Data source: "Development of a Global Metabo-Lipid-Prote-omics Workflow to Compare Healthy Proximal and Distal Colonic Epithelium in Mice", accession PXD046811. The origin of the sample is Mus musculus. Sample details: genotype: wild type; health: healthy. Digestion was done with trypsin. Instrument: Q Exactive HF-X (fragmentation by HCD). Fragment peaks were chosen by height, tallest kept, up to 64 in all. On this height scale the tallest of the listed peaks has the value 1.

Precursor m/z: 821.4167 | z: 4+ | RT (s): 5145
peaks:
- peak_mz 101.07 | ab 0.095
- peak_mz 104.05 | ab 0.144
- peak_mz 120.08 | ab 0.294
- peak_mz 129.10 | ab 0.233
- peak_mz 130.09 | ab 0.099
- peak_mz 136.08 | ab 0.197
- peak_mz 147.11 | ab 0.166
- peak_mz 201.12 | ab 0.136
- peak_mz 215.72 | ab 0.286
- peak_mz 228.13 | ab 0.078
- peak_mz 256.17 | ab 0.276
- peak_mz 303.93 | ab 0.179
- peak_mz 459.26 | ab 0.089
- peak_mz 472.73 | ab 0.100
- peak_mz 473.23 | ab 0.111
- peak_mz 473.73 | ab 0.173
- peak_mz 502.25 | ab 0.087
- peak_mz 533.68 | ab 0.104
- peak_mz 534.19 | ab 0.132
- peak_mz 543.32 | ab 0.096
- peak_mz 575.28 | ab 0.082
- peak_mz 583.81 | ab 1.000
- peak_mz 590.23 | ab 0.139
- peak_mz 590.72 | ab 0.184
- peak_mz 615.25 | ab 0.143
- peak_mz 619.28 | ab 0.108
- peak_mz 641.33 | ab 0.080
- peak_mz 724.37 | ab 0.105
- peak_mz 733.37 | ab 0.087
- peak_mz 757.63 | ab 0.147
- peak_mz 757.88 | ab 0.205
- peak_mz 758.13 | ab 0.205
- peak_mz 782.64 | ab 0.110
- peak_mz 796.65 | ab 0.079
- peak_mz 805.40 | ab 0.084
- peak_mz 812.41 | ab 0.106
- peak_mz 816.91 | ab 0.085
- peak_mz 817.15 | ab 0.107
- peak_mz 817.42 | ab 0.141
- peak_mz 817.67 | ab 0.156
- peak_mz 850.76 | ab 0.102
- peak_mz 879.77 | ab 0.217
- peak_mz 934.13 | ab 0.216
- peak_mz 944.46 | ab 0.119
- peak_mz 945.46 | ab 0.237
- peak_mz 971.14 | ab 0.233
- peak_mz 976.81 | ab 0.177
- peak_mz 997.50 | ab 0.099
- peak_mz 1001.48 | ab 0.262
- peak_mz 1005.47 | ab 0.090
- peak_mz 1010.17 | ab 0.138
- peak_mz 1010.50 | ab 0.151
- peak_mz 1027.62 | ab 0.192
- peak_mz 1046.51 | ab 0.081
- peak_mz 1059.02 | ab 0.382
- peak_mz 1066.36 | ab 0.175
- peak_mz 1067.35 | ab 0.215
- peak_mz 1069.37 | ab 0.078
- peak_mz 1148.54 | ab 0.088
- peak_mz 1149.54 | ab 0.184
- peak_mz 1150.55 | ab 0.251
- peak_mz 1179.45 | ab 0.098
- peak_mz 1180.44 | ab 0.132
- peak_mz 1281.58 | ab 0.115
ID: VGVVQYSHEGTFEAIRLDDERVNSLSSFK (fairly high)
PTMs: none | Elemental formula: C144H224N40O48 | Calculated mass: 3281.6317 Da | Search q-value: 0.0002 | Protein: Collagen alpha-2(VI) chain (Col6a2, Q02788) | Position in protein: 675-703 | Observed mass: 3281.638 Da
Annotation: {"imm(Q)": 101.07, "imm(F)": 120.08, "a2": 129.10, "y1-NH3": 130.09, "imm(Y)": 136.08, "y1": 147.11, "b3": 256.17, "y10++": 583.81, "y11++": 641.33, "y26++++": 757.63, "y26++++ 13C": 757.88, "y26++++ 13C2": 758.13, "y28++++": 796.65, "prec-H2O++++": 816.91, "prec-NH3++++": 817.15, "y22+++": 850.76, "y23+++": 879.77, "y24+++": 934.13, "y25+++": 976.81, "b19++": 1059.02}